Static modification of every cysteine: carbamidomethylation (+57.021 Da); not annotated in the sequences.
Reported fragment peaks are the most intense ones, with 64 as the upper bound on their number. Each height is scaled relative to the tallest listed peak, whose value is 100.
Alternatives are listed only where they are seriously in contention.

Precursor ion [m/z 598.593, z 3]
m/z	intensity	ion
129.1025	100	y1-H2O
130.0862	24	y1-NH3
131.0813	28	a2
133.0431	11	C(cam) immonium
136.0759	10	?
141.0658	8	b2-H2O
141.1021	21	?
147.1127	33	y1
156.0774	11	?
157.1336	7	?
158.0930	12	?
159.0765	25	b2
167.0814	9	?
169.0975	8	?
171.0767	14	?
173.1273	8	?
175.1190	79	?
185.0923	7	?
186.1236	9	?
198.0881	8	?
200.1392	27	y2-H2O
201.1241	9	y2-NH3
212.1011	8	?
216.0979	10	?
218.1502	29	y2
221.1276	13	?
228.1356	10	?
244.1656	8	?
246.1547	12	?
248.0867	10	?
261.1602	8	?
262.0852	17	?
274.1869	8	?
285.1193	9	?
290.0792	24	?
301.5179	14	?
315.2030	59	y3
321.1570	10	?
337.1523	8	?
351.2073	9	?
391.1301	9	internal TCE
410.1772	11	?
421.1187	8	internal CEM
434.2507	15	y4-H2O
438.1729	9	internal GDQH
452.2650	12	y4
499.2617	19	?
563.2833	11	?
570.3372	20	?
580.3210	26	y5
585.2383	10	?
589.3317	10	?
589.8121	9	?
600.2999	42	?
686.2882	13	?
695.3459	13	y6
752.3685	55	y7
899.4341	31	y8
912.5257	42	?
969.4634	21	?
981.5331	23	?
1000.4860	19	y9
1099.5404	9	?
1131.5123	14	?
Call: ASNTCEMTFGDQHPAK
Probability correct: 99%
PTMs: only the fixed ones; Intensity explained: 46%; From protein: Acyl-CoA dehydrogenase (OGH68_19045, A0ABY6I8U2); Location: 262-277; Protein's organism: Streptomyces peucetius

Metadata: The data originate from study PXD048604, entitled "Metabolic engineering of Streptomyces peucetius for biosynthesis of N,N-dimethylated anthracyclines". This sample is of Streptomyces peucetius subsp. caesius origin. The peptides come from proteins digested with trypsin. Acquisition details: instrument Q Exactive HF, fragmentation HCD.